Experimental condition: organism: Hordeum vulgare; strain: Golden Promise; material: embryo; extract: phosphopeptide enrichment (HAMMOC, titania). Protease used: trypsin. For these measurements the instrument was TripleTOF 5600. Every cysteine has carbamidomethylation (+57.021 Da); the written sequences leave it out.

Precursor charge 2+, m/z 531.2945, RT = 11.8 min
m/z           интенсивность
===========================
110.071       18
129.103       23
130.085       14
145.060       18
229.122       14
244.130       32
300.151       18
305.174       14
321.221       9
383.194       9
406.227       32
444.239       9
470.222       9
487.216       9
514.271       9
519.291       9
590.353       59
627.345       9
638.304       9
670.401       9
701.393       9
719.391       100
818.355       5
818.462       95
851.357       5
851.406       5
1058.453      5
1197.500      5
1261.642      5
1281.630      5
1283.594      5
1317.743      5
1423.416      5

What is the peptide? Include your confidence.
SGVVEAITSAK (very high)

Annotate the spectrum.
129.10 = y1-H2O, 130.09 = y1-NH3, 145.06 = b2, 244.13 = b3, 406.23 = y4, 590.35 = y6, 701.39 = y7-H2O, 719.39 = y7, 818.46 = y8